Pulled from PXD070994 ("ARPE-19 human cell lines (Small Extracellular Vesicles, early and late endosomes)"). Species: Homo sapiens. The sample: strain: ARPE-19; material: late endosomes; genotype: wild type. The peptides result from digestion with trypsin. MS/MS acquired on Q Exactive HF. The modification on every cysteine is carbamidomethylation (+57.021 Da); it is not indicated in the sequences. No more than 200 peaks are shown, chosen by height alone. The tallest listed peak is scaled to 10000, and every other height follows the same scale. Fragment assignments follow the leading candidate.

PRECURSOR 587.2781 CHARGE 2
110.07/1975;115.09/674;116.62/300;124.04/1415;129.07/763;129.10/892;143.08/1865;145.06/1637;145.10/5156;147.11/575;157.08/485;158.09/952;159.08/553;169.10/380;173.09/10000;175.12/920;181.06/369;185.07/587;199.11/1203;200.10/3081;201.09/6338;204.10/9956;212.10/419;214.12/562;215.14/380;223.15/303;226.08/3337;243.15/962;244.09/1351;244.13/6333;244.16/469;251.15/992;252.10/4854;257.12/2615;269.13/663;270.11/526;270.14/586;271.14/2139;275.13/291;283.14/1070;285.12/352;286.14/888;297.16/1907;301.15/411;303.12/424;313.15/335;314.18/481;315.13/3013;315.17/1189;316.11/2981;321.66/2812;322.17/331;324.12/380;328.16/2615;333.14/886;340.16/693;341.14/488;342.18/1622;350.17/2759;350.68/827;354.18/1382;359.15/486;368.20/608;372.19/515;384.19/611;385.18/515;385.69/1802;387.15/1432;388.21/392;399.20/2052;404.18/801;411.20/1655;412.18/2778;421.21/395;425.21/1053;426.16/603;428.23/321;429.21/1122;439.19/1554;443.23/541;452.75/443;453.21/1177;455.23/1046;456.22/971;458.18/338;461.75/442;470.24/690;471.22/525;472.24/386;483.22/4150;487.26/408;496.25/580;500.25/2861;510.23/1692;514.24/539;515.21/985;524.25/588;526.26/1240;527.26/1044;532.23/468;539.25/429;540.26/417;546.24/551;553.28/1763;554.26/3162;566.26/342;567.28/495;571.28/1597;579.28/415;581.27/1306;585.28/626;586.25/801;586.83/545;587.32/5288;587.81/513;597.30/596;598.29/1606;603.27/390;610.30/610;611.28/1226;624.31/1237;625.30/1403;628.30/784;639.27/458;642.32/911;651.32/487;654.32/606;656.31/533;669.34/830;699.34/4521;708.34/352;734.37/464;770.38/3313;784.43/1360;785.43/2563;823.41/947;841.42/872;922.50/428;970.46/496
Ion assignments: y2 +NA 204.10, y3 +E 333.14, y4 +A 404.18, y6 +GA 532.23, y7 +A 603.27, b2 +TA 173.09, b3 +A 244.13, b4 +A 315.17, b5 +N 429.21, b6 +A 500.25, b7 +A 571.28, b8 +A 642.32, b9 +G 699.34, b10 +A 770.38, b11 +A 841.42, b12 +E 970.46, y3-H2O 315.13, y3-NH3 316.11, y4-NH3 387.15, y6-NH3 515.21, y8-H2O 656.31, b4-H2O 297.16, b5-H2O 411.20, b5-NH3 412.18, b6-NH3 483.22, b7-H2O 553.28, b7-NH3 554.26, b8-H2O 624.31, b8-NH3 625.30, b11-H2O 823.41, a2 145.10, int. AA-CO 115.09, int. AG 129.07, int. AA 143.08, int. AAG 200.10, int. AE 201.09, int. AAA 214.12, int. EN-H2O 226.08, int. EN 244.09, int. AAN 257.12, int. AAAG 271.14, int. AAAN 328.16
Likeliest peptide: TAAANAAAGAAENA - very high
Elemental formula: C46H76N16O20
Calculated mass: 1172.5422 Da
Error: -0.5 ppm
Matched intensity: 55%
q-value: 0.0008
Protein's organism: Homo sapiens
Specificity: one end was not made by the enzyme